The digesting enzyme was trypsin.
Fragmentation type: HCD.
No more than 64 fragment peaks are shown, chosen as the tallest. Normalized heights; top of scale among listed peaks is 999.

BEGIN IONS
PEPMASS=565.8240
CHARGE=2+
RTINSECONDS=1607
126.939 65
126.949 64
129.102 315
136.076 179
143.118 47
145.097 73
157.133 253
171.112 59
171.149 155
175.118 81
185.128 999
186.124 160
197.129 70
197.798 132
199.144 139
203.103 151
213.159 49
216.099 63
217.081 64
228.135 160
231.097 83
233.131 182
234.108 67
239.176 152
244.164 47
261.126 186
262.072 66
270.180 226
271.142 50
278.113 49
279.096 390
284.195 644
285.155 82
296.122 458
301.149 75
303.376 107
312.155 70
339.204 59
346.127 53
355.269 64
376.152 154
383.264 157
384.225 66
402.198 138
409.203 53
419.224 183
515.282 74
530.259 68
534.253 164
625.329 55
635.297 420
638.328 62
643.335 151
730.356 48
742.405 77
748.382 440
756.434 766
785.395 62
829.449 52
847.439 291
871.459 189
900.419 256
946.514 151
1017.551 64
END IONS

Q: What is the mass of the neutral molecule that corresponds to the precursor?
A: 1129.633 Da. Working: subtract the proton mass 1.00728 from the m/z, then multiply by 2.

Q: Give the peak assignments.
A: 234.108 [y2+], 419.224 [y4+], 534.253 [y5+], 635.297 [y6+], 748.382 [y7+], 946.514 [y9+], 1017.551 [y10+], 185.128 [b2+], 284.195 [b3+], 383.264 [b4+], 216.099 [y2-H2O+], 217.081 [y2-NH3+], 402.198 [y4-NH3+], 157.133 [a2+], 355.269 [a4+], 270.180 [internal-AVV], 301.149 [internal-DGK]

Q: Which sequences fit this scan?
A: IAVVLTDGKQS
How sure: very high, 99%